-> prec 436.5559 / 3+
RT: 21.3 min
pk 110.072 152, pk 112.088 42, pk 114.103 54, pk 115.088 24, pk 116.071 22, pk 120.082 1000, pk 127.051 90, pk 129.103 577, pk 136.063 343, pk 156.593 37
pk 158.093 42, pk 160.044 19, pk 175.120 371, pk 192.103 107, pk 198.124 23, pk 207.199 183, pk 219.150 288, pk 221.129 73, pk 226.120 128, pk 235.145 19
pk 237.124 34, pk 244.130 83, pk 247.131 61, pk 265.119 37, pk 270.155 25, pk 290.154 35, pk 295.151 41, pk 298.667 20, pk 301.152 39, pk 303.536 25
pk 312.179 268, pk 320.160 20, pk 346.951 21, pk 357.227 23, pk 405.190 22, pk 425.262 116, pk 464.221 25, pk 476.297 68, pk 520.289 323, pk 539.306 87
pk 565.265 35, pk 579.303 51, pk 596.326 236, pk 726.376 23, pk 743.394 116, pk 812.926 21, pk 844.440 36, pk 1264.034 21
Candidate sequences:
1. GDKYTFGNIHR 99%
PTMs: none; Theoretical neutral mass: 1306.6418 Da; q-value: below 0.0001; Source protein: DNA-directed RNA polymerase subunit beta (PF1564, Q8U0M3); Position in protein: 379-389; Order not fixed by the main ion series: G1-K3
What each peak is:
m/z 175.120: y1
m/z 312.179: y2
m/z 156.593: y2^2
m/z 425.262: y3
m/z 539.306: y4
m/z 270.155: y4^2
m/z 596.326: y5
m/z 298.667: y5^2
m/z 743.394: y6
m/z 844.440: y7
m/z 301.152: b3
m/z 464.221: b4
m/z 565.265: b5
m/z 158.093: y1-17
m/z 295.151: y2-17
m/z 579.303: y5-17
m/z 290.154: y5-17^2
m/z 726.376: y6-17
m/z 237.124: YT-28 internal
m/z 244.130: DK internal
m/z 265.119: YT internal
m/z 110.072: immonium H
m/z 112.088: immonium R-17
m/z 120.082: immonium F

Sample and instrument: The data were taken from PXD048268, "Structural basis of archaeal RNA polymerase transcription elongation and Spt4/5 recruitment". Origin (species): Pyrococcus furiosus. Experimental condition: material: His-tag affinity eluate from cell lysate; genotype: His-tagged rpoD (RNA polymerase subunit D); treatment: pulldown bait: His-tagged RNA polymerase; time: 12 hours growth; medium: half-strength SME with yeast extract, peptone, pyruvate; setting: 95 °C, anaerobic. Proteins were subjected to digestion with trypsin. The peptides were measured on Q Exactive HF.